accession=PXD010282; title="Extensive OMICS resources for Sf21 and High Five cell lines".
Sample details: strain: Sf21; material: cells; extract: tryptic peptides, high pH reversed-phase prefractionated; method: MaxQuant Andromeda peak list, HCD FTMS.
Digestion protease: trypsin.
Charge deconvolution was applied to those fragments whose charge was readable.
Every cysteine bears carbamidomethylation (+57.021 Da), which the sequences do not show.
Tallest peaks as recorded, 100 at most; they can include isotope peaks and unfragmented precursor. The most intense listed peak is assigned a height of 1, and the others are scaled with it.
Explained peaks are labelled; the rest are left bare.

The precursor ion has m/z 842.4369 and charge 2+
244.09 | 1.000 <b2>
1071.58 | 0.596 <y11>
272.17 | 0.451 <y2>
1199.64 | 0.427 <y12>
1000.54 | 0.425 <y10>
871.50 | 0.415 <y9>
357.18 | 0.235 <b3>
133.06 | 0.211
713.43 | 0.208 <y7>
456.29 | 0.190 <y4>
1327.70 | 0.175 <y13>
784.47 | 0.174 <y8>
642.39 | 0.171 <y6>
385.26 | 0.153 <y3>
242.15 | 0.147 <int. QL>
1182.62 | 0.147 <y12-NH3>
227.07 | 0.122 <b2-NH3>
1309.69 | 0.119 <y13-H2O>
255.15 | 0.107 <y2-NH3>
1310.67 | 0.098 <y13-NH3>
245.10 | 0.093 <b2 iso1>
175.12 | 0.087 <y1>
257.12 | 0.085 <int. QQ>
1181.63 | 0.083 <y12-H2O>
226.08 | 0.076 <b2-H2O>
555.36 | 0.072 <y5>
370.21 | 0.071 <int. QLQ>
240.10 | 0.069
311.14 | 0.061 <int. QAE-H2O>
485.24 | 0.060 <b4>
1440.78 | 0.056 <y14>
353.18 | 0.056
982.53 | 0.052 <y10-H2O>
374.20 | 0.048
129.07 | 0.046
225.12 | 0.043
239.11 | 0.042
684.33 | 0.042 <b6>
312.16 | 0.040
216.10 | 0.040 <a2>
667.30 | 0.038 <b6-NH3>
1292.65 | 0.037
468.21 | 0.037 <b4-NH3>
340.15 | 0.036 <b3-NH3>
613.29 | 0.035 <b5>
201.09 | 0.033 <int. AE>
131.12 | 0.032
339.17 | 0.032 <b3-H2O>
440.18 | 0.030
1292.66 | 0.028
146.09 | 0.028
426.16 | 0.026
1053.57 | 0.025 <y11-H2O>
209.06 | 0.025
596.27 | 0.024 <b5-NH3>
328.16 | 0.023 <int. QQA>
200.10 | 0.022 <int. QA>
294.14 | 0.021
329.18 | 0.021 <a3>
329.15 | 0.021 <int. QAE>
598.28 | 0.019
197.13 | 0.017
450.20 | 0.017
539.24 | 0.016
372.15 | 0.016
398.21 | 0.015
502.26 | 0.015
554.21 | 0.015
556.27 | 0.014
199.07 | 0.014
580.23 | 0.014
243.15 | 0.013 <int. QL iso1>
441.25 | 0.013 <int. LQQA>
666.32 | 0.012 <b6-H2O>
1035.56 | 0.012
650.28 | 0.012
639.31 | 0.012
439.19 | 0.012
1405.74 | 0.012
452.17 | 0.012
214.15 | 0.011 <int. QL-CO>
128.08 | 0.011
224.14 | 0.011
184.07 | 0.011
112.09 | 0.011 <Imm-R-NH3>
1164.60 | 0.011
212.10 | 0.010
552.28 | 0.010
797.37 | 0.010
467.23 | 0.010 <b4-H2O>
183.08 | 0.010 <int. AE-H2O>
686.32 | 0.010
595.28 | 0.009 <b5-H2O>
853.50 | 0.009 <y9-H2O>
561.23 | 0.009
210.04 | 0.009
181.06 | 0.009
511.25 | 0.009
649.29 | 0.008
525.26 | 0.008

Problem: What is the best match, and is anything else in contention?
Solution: DQLQQAESAASVALPR [0.99]

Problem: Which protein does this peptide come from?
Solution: SFRICE_024056 (SFRICE_024056, A0A2H1WU03, Spodoptera frugiperda), residues 438 to 453; it is shared, with other genes numbering 1.

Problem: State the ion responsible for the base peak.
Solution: Identity of m/z 244.09: b2 - the first 2 residues (DQ), charge 1+.

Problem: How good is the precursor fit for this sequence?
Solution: Since the calculated m/z is 842.4367, the error works out to +0.3 ppm.

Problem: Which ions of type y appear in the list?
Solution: y1, y2, y3, y4, y5, y6, y7, y8, y9, y10, y11, y12, y13 and y14.